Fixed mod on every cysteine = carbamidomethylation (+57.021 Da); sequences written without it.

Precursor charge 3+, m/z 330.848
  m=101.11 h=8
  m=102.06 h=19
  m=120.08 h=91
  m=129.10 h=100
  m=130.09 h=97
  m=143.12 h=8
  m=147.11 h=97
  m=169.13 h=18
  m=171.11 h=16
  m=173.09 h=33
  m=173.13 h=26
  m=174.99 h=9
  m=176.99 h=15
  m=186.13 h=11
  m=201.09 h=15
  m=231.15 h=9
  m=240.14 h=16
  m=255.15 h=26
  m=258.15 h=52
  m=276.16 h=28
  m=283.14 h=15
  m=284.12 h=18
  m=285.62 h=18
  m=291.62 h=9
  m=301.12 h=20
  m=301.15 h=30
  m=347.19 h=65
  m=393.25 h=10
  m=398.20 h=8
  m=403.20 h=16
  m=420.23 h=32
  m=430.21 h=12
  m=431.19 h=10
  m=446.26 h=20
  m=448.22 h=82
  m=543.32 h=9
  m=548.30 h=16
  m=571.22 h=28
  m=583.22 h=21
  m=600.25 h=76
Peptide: KGDFPVAEK - 99%
Chemical formula: C45H71N11O14
Theoretical neutral mass: 989.5182 Da
Backbone bonds with an ion: 7 of 8
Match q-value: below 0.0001
Precursor neutral mass: 989.522 Da
Stretches of unproven order: K1-G2
Assignments:
  m=101.11 h=8 <a1>
  m=102.06 h=19 <immonium E>
  m=120.08 h=91 <immonium F>
  m=129.10 h=100 <y1-H2O>
  m=130.09 h=97 <y1-NH3>
  m=143.12 h=8 <int. VA-CO>
  m=147.11 h=97 <y1>
  m=169.13 h=18 <n/a>
  m=171.11 h=16 <int. VA>
  m=173.09 h=33 <int. AE-CO>
  m=173.13 h=26 <n/a>
  m=174.99 h=9 <n/a>
  m=176.99 h=15 <n/a>
  m=186.13 h=11 <b2>
  m=201.09 h=15 <int. AE>
  m=231.15 h=9 <n/a>
  m=240.14 h=16 <n/a>
  m=255.15 h=26 <n/a>
  m=258.15 h=52 <y2-H2O>
  m=276.16 h=28 <y2>
  m=283.14 h=15 <b3-H2O>
  m=284.12 h=18 <b3-NH3>
  m=285.62 h=18 <n/a>
  m=291.62 h=9 <n/a>
  m=301.12 h=20 <n/a>
  m=301.15 h=30 <b3>
  m=347.19 h=65 <y3>
  m=393.25 h=10 <n/a>
  m=398.20 h=8 <n/a>
  m=403.20 h=16 <n/a>
  m=420.23 h=32 <a4>
  m=430.21 h=12 <b4-H2O>
  m=431.19 h=10 <b4-NH3>
  m=446.26 h=20 <y4>
  m=448.22 h=82 <b4>
  m=543.32 h=9 <y5>
  m=548.30 h=16 <n/a>
  m=571.22 h=28 <n/a>
  m=583.22 h=21 <n/a>
  m=600.25 h=76 <n/a>

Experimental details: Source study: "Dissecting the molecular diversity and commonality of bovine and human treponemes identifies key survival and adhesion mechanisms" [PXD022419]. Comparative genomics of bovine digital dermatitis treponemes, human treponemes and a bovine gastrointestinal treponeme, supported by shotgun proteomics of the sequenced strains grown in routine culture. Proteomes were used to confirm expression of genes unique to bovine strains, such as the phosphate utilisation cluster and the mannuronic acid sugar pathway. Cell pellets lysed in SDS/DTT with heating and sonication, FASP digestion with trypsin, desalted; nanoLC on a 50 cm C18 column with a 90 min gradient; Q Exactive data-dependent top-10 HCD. Sample details: material: cell pellet. Peptides were generated by digestion with trypsin. Instrument: Q Exactive.